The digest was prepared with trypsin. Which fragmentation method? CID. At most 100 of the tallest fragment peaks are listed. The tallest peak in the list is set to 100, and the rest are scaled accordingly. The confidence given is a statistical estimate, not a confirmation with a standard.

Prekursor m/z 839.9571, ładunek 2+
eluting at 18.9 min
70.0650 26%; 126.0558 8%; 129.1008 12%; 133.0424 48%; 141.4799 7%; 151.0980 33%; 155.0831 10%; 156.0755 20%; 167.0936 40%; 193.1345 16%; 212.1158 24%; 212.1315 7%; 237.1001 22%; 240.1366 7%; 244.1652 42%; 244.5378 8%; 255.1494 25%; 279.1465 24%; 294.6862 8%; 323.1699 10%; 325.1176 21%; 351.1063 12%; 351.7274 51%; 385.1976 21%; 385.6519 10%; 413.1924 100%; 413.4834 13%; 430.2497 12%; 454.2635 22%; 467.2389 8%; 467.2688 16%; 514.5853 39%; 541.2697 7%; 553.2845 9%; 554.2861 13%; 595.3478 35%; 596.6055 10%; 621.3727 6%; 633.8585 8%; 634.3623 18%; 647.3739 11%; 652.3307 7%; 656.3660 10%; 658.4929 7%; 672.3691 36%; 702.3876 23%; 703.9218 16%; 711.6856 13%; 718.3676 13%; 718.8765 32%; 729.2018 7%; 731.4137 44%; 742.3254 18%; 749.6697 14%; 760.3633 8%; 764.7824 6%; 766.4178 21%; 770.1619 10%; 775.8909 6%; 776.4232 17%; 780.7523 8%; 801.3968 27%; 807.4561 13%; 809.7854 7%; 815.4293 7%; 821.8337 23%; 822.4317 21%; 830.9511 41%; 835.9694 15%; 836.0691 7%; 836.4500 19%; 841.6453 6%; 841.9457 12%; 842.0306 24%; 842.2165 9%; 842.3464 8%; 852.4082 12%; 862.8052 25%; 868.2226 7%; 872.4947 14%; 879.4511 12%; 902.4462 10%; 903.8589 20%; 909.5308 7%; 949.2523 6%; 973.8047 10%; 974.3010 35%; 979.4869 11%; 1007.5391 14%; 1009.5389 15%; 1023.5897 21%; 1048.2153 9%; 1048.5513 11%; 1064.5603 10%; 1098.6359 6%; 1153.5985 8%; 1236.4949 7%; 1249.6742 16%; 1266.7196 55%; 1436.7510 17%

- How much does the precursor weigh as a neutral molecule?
  It comes to 1677.900 Da, via (m/z − 1.00728) × 2.

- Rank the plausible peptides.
  1. FAGHPAAQVKLEWPK: near certain, 99%

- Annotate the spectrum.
  244.1652 [y2 +PK] | 430.2497 [y3 +W] | 672.3691 [y5 +LE] | 1098.6359 [y9] | 1266.7196 [y11 +PA] | 633.8585 [y11 2+] | 702.3876 [y12 2+ +H] | 766.4178 [y14 2+ +AG] | 413.1924 [b4] | 652.3307 [b7 +PAA] | 879.4511 [b9 +QV] | 1007.5391 [b10 +K] | 1249.6742 [b12 +LE] | 718.3676 [b13 2+ +W] | 129.1008 [y1-H2O] | 541.2697 [y4-H2O] | 385.1976 [a4] | 830.9511 [parent-H2O 2+] | 70.0650 [imm(P)]

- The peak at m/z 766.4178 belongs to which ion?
  The peak at m/z 766.4178 comes from y14 2+, that is, the last 14 residues (AGHPAAQVKLEWPK), charge 2+.

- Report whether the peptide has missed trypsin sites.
  Uncut after K10; total 1.